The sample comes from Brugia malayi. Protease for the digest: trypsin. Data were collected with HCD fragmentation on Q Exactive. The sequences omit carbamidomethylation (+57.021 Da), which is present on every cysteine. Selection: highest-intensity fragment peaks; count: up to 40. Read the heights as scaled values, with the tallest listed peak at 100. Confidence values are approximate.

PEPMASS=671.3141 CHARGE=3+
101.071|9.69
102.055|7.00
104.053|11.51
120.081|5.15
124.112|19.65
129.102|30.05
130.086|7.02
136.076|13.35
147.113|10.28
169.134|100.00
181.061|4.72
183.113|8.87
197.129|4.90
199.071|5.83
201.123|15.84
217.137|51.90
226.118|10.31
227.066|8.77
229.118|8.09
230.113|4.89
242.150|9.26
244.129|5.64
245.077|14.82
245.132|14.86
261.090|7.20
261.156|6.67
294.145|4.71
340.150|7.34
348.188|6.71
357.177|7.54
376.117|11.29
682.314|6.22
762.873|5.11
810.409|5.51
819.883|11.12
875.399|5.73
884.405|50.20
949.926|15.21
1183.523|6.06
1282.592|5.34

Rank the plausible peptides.
- LMEDLQVEEDKGNYSNK	0.99

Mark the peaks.
147.113 y1; 261.156 y2; 348.188 y3; 682.314 y6; 810.409 y7; 1183.523 y10; 1282.592 y11; 819.883 y14^2; 884.405 y15^2; 949.926 y16^2; 245.132 b2; 129.102 y1-18; 130.086 y1-17; 244.129 y2-17; 875.399 y15-18^2; 217.137 a2; 201.123 int DL-28; 227.066 int ED-18; 229.118 int DL; 242.150 int LQ; 245.077 int ED; 261.090 int ME; 357.177 int DLQ; 376.117 int MED; 101.071 imm(Q); 102.055 imm(E); 104.053 imm(M); 136.076 imm(Y)

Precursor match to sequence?
Expected m/z 671.3141; deviation 0.0 ppm.